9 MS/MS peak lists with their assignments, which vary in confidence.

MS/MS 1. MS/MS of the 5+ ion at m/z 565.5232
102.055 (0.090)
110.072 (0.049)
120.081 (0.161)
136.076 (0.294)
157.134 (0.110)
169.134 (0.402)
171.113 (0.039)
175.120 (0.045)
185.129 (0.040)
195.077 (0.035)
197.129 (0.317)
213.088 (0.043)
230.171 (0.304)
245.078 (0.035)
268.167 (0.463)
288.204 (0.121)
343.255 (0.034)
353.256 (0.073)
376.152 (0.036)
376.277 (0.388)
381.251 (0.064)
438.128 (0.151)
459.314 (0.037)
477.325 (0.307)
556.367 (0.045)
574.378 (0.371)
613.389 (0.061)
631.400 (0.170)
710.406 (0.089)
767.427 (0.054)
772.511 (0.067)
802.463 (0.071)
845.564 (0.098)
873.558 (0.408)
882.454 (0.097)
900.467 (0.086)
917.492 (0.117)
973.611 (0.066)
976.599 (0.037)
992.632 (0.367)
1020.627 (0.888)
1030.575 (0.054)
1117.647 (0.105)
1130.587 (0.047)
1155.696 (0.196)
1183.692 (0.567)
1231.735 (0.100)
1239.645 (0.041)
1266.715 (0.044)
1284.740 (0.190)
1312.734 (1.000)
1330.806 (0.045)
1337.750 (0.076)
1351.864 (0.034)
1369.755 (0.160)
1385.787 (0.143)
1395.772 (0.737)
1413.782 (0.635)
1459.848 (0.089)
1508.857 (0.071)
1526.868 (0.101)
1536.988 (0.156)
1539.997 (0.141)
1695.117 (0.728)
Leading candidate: [TMT6plex]-AK[TMT6plex]NTFYETLPVAIN[Deamidated]GNGPTK[TMT6plex] 0.90; alternatively [TMT6plex]-AK[TMT6plex]NTFYETLPVAINGN[Deamidated]GPTK[TMT6plex] 0.05
The fragments leave the site open.
Calculated monoisotopic mass: 2822.5787 Da
Precursor mass error: +0.3 ppm
Protein's organism: Homo sapiens
Precursor neutral mass: 2822.580 Da
Peak identities for the first candidate: 376.277 = y(1), 477.325 = y(2), 574.378 = y(3), 631.400 = y(4), 802.463 = y(6), 917.492 = y(7), 1030.575 = y(8), 772.511 = b(3), 873.558 = b(4), 1020.627 = b(5), 1183.692 = b(6), 1312.734 = b(7), 1413.782 = b(8), 1526.868 = b(9), 459.314 = y(2)-18, 556.367 = y(3)-18, 613.389 = y(4)-18, 900.467 = y(7)-17, 1395.772 = b(8)-18, 1508.857 = b(9)-18, 845.564 = a(4), 992.632 = a(5), 1155.696 = a(6), 1284.740 = a(7), 1385.787 = a(8), 157.134 = internal AI-28, 169.134 = internal PV-28, 171.113 = internal VA, 185.129 = internal AI, 197.129 = internal PV, 268.167 = internal PVA, 381.251 = internal LPVA, 102.055 = E immonium, 120.081 = F immonium, 136.076 = Y immonium, 230.171 = cleaved tag

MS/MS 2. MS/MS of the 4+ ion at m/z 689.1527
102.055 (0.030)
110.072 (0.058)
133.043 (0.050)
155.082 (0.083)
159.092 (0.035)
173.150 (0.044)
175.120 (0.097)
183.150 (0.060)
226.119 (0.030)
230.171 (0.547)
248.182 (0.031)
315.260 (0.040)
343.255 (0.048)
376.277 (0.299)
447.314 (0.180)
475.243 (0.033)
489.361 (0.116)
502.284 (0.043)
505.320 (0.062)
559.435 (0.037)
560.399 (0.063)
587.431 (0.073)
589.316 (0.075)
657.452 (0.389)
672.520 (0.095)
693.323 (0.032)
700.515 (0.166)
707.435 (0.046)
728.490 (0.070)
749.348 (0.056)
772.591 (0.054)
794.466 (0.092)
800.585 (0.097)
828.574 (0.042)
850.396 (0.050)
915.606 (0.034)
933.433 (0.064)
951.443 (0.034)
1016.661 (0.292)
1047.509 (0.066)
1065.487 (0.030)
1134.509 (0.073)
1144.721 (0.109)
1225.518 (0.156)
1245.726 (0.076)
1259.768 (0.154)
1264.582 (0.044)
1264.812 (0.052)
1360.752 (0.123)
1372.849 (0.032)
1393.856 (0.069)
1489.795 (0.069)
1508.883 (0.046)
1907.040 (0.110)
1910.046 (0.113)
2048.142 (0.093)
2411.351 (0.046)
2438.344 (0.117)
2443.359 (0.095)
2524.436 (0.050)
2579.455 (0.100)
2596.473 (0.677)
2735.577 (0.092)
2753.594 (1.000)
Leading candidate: [TMT6plex]-IK[TMT6plex]QSSQDN[Deamidated]ELK[TMT6plex]SSMLK[TMT6plex] 0.99
Calculated monoisotopic mass: 2752.5816 Da
Precursor mass error: +0.0 ppm
Protein's organism: Homo sapiens
Precursor neutral mass: 2752.582 Da
Peak identities: 376.277 = y(1), 489.361 = y(2), 707.435 = y(4), 794.466 = y(5), 1264.812 = y(7), 1393.856 = y(8), 1508.883 = y(9), 2411.351 = y(15), 343.255 = b(1), 700.515 = b(2), 828.574 = b(3), 915.606 = b(4), 1245.726 = b(7), 1360.752 = b(8), 1489.795 = b(9), 315.260 = a(1), 672.520 = a(2), 800.585 = a(3), 2753.594 = p, 102.055 = E immonium, 230.171 = cleaved tag

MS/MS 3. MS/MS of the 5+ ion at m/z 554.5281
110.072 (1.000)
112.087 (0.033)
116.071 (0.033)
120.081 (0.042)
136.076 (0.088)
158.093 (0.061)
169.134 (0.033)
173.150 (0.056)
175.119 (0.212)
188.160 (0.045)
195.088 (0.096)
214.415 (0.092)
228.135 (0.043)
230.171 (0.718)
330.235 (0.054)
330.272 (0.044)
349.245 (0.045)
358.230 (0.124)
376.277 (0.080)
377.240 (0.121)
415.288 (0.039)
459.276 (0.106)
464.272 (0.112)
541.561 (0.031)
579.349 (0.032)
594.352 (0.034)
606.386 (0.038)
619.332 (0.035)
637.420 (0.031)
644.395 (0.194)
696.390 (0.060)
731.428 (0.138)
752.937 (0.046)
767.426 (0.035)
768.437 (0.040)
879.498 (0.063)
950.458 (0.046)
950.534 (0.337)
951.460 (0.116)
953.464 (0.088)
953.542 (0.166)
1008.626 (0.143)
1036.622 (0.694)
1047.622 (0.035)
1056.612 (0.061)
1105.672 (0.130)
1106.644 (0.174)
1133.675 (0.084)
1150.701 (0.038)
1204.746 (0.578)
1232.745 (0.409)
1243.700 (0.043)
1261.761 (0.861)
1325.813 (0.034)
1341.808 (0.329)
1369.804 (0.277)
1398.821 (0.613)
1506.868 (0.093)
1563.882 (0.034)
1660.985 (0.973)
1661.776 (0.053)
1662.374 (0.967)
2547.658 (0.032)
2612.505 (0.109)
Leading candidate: [TMT6plex]-GATYGK[TMT6plex]PVHHGVNQLK[TMT6plex]FAR via the M+1 peak 0.99
Calculated monoisotopic mass: 2766.6014 Da
Protein's organism: Homo sapiens
Precursor neutral mass: 2767.604 Da (M+1 peak)
Peak identities: 175.119 = y(1), 1105.672 = y(7), 1204.746 = y(8), 1261.761 = y(9), 1398.821 = y(10), 768.437 = y(11)^2+, 358.230 = b(2), 459.276 = b(3), 1036.622 = b(6), 1133.675 = b(7), 1232.745 = b(8), 1369.804 = b(9), 1506.868 = b(10), 1563.882 = b(11), 158.093 = y(1)-17, 330.235 = a(2), 1008.626 = a(6), 1341.808 = a(9), 195.088 = internal HG, 415.288 = internal GK[TMT6plex], 110.072 = H immonium, 112.087 = R-17 immonium, 120.081 = F immonium, 136.076 = Y immonium, 230.171 = cleaved tag

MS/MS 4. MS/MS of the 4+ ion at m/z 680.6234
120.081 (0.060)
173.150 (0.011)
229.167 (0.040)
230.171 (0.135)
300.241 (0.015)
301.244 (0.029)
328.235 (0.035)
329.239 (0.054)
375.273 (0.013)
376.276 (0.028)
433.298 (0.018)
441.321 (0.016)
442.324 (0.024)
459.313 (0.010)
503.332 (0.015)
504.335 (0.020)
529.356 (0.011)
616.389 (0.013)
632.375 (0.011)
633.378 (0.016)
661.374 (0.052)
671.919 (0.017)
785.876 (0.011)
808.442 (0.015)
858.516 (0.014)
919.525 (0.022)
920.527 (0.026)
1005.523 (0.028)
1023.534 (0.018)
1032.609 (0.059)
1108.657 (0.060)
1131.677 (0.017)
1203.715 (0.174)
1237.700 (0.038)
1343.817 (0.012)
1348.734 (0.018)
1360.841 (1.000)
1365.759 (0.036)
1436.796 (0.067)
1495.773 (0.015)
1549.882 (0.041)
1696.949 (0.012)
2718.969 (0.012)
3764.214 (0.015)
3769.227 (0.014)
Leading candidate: K[TMT6plex]TSDFNTFLAQEGC[Carbamidomethyl]TK[TMT6plex]GK[TMT6plex] 0.60; alternatively [TMT6plex]-KTSDFNTFLAQEGC[Carbamidomethyl]TK[TMT6plex]GK[TMT6plex] 0.35
The fragments leave the site open.
Protein's organism: Homo sapiens
Precursor neutral mass: 2718.464 Da
Peak identities for the first candidate: 376.276 = y(1), 433.298 = y(2), 1108.657 = y(6), 1237.700 = y(7), 1365.759 = y(8), 1436.796 = y(9), 1549.882 = y(10), 1696.949 = y(11), 459.313 = b(2), 661.374 = b(4), 808.442 = b(5), 1023.534 = b(7), 1348.734 = y(8)-17, 1005.523 = b(7)-18, 633.378 = a(4), 120.081 = F immonium, 230.171 = cleaved tag

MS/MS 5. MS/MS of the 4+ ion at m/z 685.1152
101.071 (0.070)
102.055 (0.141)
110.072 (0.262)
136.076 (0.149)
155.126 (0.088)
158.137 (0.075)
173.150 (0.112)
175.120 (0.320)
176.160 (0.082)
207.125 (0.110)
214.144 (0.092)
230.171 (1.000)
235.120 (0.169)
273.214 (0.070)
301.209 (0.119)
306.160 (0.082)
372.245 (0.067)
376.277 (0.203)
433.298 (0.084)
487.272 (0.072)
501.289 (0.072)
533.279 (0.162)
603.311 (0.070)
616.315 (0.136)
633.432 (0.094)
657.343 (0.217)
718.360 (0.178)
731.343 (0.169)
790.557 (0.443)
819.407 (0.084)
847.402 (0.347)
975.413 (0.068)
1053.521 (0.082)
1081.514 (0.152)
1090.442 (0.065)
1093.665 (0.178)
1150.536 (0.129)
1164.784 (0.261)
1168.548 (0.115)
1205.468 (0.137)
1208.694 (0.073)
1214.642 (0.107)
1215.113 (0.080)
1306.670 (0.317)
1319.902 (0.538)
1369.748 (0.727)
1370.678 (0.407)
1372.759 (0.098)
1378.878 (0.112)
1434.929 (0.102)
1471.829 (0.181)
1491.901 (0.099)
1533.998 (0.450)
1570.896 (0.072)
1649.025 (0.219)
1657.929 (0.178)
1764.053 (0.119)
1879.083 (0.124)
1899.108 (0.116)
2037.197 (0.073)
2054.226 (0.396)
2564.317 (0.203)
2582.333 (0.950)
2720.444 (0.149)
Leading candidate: [TMT6plex]-STDGQEPHSVVYDTSN[Deamidated]GK[TMT6plex]K[TMT6plex] 0.90
Calculated monoisotopic mass: 2736.4175 Da
Precursor mass error: +5.2 ppm
Protein's organism: Homo sapiens
Precursor neutral mass: 2736.432 Da
Peak identities: 376.277 = y(1), 790.557 = y(3), 1093.665 = y(6), 1208.694 = y(7), 533.279 = b(3), 718.360 = b(5), 847.402 = b(6), 1081.514 = b(8), 1168.548 = b(9), 1150.536 = b(9)-18, 819.407 = a(6), 1053.521 = a(8), 101.071 = Q immonium, 102.055 = E immonium, 110.072 = H immonium, 136.076 = Y immonium, 230.171 = cleaved tag

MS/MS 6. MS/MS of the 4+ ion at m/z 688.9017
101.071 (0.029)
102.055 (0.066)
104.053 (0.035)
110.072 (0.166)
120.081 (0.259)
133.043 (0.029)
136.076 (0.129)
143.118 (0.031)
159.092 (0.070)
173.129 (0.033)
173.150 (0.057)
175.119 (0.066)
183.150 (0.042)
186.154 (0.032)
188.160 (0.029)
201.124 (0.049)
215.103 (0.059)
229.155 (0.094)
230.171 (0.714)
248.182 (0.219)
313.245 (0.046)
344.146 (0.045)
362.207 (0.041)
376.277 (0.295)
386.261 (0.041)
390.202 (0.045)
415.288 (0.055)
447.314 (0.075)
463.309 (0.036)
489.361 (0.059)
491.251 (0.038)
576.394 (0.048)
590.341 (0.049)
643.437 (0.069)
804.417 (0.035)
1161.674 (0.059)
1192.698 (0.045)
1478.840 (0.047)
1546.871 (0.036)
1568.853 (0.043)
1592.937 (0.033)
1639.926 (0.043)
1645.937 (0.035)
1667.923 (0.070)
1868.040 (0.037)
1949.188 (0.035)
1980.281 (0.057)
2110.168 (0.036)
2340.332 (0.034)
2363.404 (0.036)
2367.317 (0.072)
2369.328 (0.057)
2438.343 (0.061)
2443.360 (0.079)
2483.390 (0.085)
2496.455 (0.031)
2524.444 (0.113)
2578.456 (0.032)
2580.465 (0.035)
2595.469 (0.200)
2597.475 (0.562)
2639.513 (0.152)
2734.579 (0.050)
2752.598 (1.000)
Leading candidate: [TMT6plex]-C[Carbamidomethyl]TLAEK[TMT6plex]LGGSAVISLEGK[TMT6plex]PL plus a sodium ion in place of a proton (+21.982 Da), site not determined 0.40
Precursor neutral mass: 2751.578 Da
Peak identities: 229.155 = y(2), 643.437 = y(4), 1478.840 = y(13), 1949.188 = y(15), 2363.404 = y(19), 390.202 = b(1), 491.251 = b(2), 804.417 = b(5), 1161.674 = b(6), 1546.871 = b(11), 1645.937 = b(12), 2110.168 = b(16), 2524.444 = b(18), 362.207 = a(1), 2496.455 = a(18), 2752.598 = p, 102.055 = E immonium, 133.043 = C(cam) immonium, 230.171 = cleaved tag

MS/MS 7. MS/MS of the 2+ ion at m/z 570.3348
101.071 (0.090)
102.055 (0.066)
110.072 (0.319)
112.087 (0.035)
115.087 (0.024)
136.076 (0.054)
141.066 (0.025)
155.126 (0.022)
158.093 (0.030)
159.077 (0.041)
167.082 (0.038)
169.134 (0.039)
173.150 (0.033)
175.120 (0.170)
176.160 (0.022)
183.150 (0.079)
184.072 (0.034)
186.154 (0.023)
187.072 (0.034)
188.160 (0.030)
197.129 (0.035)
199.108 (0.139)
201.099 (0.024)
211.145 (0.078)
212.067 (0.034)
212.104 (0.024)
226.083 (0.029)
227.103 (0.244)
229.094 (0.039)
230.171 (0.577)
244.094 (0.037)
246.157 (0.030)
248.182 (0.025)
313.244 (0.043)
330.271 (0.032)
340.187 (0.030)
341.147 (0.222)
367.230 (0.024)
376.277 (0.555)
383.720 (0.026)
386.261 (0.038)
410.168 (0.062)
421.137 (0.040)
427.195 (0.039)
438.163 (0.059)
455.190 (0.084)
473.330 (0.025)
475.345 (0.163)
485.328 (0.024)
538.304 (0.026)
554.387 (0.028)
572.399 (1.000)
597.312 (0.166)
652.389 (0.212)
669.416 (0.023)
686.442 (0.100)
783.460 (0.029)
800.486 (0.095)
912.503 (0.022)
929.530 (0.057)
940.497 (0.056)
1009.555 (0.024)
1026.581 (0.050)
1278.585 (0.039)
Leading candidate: IPENNPVK[TMT6plex] 0.99
Calculated monoisotopic mass: 1138.6549 Da
Precursor mass error: +0.1 ppm
Protein's organism: Homo sapiens
Precursor neutral mass: 1138.655 Da
Peak identities: 376.277 = y(1), 475.345 = y(2), 572.399 = y(3), 686.442 = y(4), 800.486 = y(5), 929.530 = y(6), 1026.581 = y(7), 211.145 = b(2), 340.187 = b(3), 554.387 = y(3)-18, 669.416 = y(4)-17, 783.460 = y(5)-17, 912.503 = y(6)-17, 1009.555 = y(7)-17, 183.150 = a(2), 341.147 = internal PEN, 455.190 = internal PENN, 102.055 = E immonium, 230.171 = cleaved tag

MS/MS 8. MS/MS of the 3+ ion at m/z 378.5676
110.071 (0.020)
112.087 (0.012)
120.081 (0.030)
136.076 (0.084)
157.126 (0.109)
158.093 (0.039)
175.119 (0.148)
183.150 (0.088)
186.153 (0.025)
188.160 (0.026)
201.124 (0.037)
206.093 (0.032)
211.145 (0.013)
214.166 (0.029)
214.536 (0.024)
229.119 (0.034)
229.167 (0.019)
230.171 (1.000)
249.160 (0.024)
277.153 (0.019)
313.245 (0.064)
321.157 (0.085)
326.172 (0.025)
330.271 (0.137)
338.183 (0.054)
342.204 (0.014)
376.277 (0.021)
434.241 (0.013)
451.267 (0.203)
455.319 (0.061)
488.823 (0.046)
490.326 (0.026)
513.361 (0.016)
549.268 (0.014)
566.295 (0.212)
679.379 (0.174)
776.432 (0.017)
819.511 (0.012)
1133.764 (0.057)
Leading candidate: K[TMT6plex]PLDLYR 0.95
Calculated monoisotopic mass: 1132.6807 Da
Precursor mass error: +0.2 ppm
Protein's organism: Homo sapiens
Precursor neutral mass: 1132.681 Da
Peak identities: 175.119 = y(1), 338.183 = y(2), 451.267 = y(3), 566.295 = y(4), 679.379 = y(5), 776.432 = y(6), 455.319 = b(2), 158.093 = y(1)-17, 321.157 = y(2)-17, 434.241 = y(3)-17, 549.268 = y(4)-17, 330.271 = a(1), 183.150 = internal PL-28, 201.124 = internal LD-28, 211.145 = internal PL, 229.119 = internal LD, 249.160 = internal LY-28, 277.153 = internal LY, 326.172 = internal PLD, 342.204 = internal LDL, 112.087 = R-17 immonium, 136.076 = Y immonium, 230.171 = cleaved tag

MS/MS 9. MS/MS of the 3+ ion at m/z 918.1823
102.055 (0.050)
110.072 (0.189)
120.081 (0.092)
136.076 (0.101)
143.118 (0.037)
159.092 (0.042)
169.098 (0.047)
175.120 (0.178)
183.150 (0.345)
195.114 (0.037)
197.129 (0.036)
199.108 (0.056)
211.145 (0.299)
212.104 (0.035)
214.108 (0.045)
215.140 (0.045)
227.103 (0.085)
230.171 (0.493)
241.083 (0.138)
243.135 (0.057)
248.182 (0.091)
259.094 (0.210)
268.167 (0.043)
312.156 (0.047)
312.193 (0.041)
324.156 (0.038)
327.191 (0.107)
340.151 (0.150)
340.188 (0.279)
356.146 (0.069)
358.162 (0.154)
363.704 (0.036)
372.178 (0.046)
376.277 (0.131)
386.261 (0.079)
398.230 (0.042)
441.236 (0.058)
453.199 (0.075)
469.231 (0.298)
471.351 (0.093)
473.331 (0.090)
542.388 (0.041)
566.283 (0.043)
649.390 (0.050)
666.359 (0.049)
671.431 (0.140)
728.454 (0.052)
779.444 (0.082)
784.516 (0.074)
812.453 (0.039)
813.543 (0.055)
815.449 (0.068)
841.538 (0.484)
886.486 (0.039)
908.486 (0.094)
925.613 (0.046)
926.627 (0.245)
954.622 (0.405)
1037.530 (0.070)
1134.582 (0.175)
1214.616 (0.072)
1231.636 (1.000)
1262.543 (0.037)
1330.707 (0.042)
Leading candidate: LK[TMT6plex]AELGIPLEEVPPEEINYLTR 0.99
Calculated monoisotopic mass: 2751.5261 Da
Precursor mass error: -0.4 ppm
Protein's organism: Homo sapiens
Precursor neutral mass: 2751.525 Da
Peak identities: 175.120 = y(1), 666.359 = y(5), 779.444 = y(6), 908.486 = y(7), 1037.530 = y(8), 1134.582 = y(9), 1231.636 = y(10), 1330.707 = y(11), 471.351 = b(2), 542.388 = b(3), 671.431 = b(4), 784.516 = b(5), 841.538 = b(6), 954.622 = b(7), 1214.616 = y(10)-17, 813.543 = a(6), 926.627 = a(7), 268.167 = internal GIP, 324.156 = internal PPE, 340.151 = internal EEV-18, 340.188 = internal PLE, 356.146 = internal PEE, 358.162 = internal EEV, 372.178 = internal LEE, 453.199 = internal PPEE, 469.231 = internal PLEE, 566.283 = internal PPEEI, 102.055 = E immonium, 136.076 = Y immonium, 230.171 = cleaved tag

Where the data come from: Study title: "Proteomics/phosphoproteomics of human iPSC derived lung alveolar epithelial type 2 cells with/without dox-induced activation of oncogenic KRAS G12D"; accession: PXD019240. This sample is of Homo sapiens origin. Peptides were produced with trypsin as the protease. Instrument | Q Exactive HF-X. Note that fragments of known charge are reported as if singly charged.